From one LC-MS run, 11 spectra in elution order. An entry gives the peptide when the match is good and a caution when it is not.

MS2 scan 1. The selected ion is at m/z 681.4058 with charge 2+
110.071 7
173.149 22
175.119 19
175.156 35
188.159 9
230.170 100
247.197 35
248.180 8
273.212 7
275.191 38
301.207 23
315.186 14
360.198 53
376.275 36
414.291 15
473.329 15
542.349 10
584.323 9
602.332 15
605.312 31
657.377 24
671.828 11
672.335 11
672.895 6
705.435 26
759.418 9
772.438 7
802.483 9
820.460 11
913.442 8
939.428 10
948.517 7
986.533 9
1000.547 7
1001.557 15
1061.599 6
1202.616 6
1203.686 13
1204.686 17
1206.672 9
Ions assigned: {"tag ion": 230.17, "a1": 273.21, "b1": 301.21, "y1": 376.28, "b2": 414.29, "b3": 542.35, "b4": 657.38, "prec-NH3++": 672.90, "y4": 705.44, "y5": 820.46, "y6": 948.52, "b7": 986.53, "y7": 1061.60}
Ranked matches: {"(tmt)-ALQDSLEK(tmt)": "99%"}

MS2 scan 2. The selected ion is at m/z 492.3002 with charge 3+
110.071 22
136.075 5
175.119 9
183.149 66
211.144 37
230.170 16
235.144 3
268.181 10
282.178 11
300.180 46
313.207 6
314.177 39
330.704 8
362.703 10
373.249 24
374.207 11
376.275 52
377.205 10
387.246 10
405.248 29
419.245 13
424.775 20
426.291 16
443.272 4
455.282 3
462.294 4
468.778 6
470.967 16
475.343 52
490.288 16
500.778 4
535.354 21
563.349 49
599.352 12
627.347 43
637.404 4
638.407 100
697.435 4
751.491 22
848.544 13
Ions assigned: {"immonium H": 110.07, "immonium Y": 136.08, "internal PL-CO": 183.15, "internal PL": 211.14, "tag ion": 230.17, "b3++": 314.18, "b4++": 362.70, "internal PLY": 374.21, "y1": 376.28, "b1": 377.21, "b5++": 419.25, "y5++": 424.78, "b2-CH4SO": 426.29, "a2": 462.29, "prec-CH4SO+++": 470.97, "y2": 475.34, "b2": 490.29, "b6++": 500.78, "b3-CH4SO": 563.35, "a3": 599.35, "b3": 627.35, "y3": 638.41, "y4": 751.49, "y5": 848.54}
Ranked matches: {"(tmt)-M(ox)LHPLYVK(tmt)": "99%"}

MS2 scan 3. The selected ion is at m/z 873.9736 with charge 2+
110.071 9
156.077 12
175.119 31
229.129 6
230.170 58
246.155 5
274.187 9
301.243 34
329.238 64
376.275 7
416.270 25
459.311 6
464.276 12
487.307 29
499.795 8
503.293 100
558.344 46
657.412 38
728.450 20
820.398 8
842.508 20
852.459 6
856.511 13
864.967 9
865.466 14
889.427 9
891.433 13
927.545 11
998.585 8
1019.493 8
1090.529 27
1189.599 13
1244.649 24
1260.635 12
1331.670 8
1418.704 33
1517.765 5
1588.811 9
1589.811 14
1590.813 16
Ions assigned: {"y1": 175.12, "y2-NH3": 229.13, "tag ion": 230.17, "y2": 246.16, "a1": 301.24, "b1": 329.24, "b2": 416.27, "a3": 459.31, "b3": 487.31, "y5": 503.29, "b4": 558.34, "b5": 657.41, "b6": 728.45, "y8": 820.40, "b7": 856.51, "prec-H2O++": 864.97, "prec-H2O++ iso1": 865.47, "y9": 891.43, "b8": 927.55, "b9": 998.59, "y10": 1019.49, "y11": 1090.53, "y12": 1189.60, "b11": 1244.65, "y13": 1260.64, "y14": 1331.67, "y15": 1418.70}
Ranked matches: {"(tmt)-VSAAVAQAAMDTGVAR": "99%"}

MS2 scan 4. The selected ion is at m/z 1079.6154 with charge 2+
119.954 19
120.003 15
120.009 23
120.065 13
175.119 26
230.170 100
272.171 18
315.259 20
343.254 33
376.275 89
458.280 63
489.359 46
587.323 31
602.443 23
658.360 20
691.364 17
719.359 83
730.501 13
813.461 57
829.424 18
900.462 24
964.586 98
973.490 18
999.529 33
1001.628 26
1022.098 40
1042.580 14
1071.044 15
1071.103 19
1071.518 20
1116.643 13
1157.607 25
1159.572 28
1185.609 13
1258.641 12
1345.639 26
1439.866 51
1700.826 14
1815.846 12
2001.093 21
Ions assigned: {"tag ion": 230.17, "y1": 376.28, "y2": 489.36, "y3": 602.44, "a4": 691.36, "b4": 719.36, "y4": 730.50, "y13++": 964.59, "y14++": 1022.10, "b7": 1042.58, "prec-NH3++": 1071.10, "y8": 1116.64, "b8": 1157.61, "y11": 1439.87}
Ranked matches: {"DDMK(tmt)PILDEAAQIIK(tmt)": "99%"}

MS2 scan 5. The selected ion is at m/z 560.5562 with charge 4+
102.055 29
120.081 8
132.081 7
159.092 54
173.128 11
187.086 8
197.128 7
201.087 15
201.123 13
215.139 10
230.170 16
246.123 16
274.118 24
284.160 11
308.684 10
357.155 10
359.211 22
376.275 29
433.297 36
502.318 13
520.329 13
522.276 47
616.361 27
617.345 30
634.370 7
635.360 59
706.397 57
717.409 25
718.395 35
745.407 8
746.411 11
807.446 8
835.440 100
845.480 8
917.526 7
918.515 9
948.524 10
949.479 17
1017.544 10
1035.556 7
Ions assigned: no ion series assigned
Ranked matches: unassigned

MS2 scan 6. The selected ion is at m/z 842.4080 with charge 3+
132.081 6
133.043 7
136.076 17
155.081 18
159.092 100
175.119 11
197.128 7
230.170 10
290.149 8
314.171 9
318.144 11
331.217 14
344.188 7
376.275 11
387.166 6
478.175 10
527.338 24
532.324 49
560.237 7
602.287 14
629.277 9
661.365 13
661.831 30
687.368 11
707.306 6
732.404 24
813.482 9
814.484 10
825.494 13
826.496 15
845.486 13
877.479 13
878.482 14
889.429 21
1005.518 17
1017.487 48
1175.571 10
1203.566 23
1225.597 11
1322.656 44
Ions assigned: {"immonium C(cam)": 133.04, "immonium Y": 136.08, "internal PG": 155.08, "immonium W": 159.09, "y1": 175.12, "internal PV": 197.13, "tag ion": 230.17, "internal LAE": 314.17, "internal PGY": 318.14, "b1": 331.22, "internal PGYC(cam)": 478.18, "b3": 527.34, "y4": 532.32, "y5": 661.37, "y11++": 661.83, "b4": 687.37, "y6": 732.40, "y7": 845.49, "b6": 889.43, "y8": 1005.52, "b7": 1017.49, "a8": 1175.57, "b8": 1203.57, "y10": 1225.60, "y11": 1322.66}
Ranked matches: {"(tmt)-TPVC(cam)SDQWPGYC(cam)LAEPLFR": "99%"}

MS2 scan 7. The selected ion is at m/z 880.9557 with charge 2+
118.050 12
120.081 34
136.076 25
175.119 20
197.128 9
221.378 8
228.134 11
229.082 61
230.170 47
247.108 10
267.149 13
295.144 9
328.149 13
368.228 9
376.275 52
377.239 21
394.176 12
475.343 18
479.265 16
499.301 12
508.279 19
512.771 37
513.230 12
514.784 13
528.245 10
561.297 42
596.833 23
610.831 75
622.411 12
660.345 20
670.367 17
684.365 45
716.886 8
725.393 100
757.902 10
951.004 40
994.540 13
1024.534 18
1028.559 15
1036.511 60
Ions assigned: {"immonium F": 120.08, "y1": 175.12, "internal GGL": 228.13, "tag ion": 230.17, "y3-NH3": 368.23, "b1": 377.24, "y4": 499.30, "b2": 508.28, "y6": 725.39, "b7": 1036.51}
Ranked matches: {"(tmt)-FMWGGLDPENPLR": "75%"}

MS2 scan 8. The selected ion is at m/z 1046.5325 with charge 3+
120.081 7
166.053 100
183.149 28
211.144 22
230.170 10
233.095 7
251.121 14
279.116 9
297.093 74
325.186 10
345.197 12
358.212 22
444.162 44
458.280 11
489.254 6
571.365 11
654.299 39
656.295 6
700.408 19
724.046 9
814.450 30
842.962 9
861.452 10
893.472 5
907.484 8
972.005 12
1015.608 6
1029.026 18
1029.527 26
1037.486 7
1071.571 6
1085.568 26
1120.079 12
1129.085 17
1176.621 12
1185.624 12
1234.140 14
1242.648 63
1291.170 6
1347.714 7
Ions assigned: {"immonium F": 120.08, "y1": 166.05, "internal PI-CO": 183.15, "internal PI": 211.14, "tag ion": 230.17, "y2-CH4SO": 233.10, "internal FM-CO": 251.12, "internal FM": 279.12, "y2": 297.09, "internal LNP": 325.19, "b1": 345.20, "internal PIF": 358.21, "y3": 444.16, "b2": 458.28, "internal PIFM": 489.25, "b3": 571.37, "y5": 654.30, "b4": 700.41, "b5": 814.45, "b11++": 842.96, "b12++": 907.48, "b13++": 972.01, "b14++": 1029.03, "b14++ iso1": 1029.53, "b15++": 1085.57, "b16-H2O++": 1120.08, "b16++": 1129.09, "b17-H2O++": 1176.62, "b17++": 1185.62, "b18-NH3++": 1234.14, "b18++": 1242.65, "b19++": 1291.17, "b20++": 1347.71}
Ranked matches: {"(tmt)-DILENPETGEK(tmt)EENISLNPIFMM(ox)": "99%"}

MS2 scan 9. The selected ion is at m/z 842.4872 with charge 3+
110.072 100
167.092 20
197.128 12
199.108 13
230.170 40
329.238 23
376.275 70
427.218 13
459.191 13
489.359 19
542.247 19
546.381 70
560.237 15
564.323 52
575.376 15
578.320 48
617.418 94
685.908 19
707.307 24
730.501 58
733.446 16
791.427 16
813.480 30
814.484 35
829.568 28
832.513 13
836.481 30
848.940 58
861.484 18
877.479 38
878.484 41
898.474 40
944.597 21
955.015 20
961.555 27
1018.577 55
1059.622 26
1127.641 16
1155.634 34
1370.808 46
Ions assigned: {"immonium H": 110.07, "internal PT": 199.11, "tag ion": 230.17, "b1": 329.24, "y1": 376.28, "internal PTLD": 427.22, "y2": 489.36, "internal PTLDD": 542.25, "y3": 546.38, "b3": 575.38, "b9++": 578.32, "y4": 617.42, "y11++": 685.91, "y5": 730.50, "b5": 733.45, "b13++": 791.43, "y6": 829.57, "b6": 832.51, "prec-H2O+++": 836.48, "b14++": 848.94, "b15++": 898.47, "y7": 944.60, "b16++": 955.02, "b7": 961.56, "b8": 1018.58, "y8": 1059.62, "a9": 1127.64, "b9": 1155.63, "y11": 1370.81}
Ranked matches: {"(tmt)-VFVGTVEGHPTLDDVIAGLK(tmt)": "99%"}

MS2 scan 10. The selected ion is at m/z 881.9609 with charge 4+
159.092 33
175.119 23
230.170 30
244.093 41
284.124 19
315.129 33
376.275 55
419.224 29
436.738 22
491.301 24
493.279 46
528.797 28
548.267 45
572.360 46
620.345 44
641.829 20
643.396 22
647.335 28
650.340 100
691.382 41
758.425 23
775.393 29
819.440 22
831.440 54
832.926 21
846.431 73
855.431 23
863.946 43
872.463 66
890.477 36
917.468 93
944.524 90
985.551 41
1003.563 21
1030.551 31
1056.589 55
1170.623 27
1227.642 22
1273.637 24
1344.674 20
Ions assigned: {"immonium W": 159.09, "tag ion": 230.17, "internal PEG": 284.12, "y1": 376.28, "y6-H2O++": 436.74, "y2": 491.30, "y7-H2O++": 493.28, "y3": 620.35, "y4": 691.38, "y5": 819.44, "b6": 831.44, "y15-NH3++": 863.95, "y6": 890.48, "b7": 944.52, "y7-H2O": 985.55, "y7": 1003.56, "b9": 1170.62, "b10": 1227.64}
Ranked matches: {"(tmt)-TGNTLDLPEGPATWVPASDEAGLLAQAEDK(tmt)": "90%"}

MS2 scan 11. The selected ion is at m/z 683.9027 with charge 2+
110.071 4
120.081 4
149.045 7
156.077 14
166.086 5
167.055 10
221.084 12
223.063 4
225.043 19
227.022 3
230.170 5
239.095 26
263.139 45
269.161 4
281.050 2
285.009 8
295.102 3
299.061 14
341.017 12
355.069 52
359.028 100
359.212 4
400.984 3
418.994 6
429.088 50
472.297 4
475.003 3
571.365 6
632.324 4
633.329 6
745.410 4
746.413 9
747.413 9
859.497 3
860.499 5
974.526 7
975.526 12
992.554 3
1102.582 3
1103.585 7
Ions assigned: {"immonium H": 110.07, "y1": 156.08, "tag ion": 230.17, "y2": 269.16, "b3": 571.37}
Ranked matches: {"(tmt)-LIDPLM(ox)GIIH": "25%"}

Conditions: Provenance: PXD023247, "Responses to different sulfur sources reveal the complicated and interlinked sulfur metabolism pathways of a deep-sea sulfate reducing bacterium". Derived from Oceanidesulfovibrio marinus. Sample conditions: run type: fraction series; strain: CS1; material: cells. Enzymatic digestion was performed using trypsin. Spectra were acquired by HCD fragmentation; the instrument was Q Exactive Plus.